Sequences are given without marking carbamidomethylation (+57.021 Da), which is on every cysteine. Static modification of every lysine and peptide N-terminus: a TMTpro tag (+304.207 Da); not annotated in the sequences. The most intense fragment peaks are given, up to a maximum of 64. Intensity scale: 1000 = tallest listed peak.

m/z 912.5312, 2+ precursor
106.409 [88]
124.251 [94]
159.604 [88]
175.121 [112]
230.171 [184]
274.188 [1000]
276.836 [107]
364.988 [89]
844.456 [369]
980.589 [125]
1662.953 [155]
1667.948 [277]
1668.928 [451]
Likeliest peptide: QKDVLNEDVR
Confidence in the match: 0.90
Modified residues: only the fixed ones; Chemical formula: C66[13C]14H136N18[15N]4O25; Calculated monoisotopic mass: 1823.0398 Da; Precursor mass error: +4.4 ppm; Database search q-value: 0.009; Protein match: Rho-associated protein kinase 2 (Rock2, P70336); Location: 781-790; Protein's organism: Mus musculus; Observed mass: 1823.048 Da; Order taken from the database: Q1-D3, V4-D8
Assigned peaks: 175.121 -> y1 | 274.188 -> y2 | 844.456 -> y7 | 980.589 -> b3

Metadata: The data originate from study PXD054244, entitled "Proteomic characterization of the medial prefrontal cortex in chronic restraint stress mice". Sample: Mus musculus. Sample details: material: medial prefrontal cortex. Proteolytic enzyme: trypsin. Instrument used: Orbitrap Fusion Lumos.